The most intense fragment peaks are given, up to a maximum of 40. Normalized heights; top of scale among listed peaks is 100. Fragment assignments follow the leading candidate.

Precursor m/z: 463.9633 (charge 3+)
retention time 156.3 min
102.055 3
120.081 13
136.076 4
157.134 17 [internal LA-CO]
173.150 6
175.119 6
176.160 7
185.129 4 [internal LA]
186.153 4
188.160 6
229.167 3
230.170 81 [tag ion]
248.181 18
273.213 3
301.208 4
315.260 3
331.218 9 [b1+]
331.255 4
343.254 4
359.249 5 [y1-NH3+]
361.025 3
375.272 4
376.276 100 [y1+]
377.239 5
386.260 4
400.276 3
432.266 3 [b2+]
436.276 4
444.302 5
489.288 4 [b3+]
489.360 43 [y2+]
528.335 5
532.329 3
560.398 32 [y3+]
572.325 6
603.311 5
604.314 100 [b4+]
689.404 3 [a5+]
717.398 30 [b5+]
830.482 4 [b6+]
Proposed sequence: (tmt)-TTGDLLALK(tmt)
Match confidence: confident
Elemental formula: C57[13C]8H114N12[15N]2O18 | Theoretical neutral mass: 1388.8645 Da | Precursor mass error: +2.6 ppm | Cleavages seen: 8 of 8 | Precursor neutral mass: 1388.868 Da

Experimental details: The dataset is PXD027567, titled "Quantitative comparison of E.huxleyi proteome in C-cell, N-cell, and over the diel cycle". The sample comes from Emiliania huxleyi. Cleavage enzyme: trypsin. Instrument: Q Exactive HF, HCD.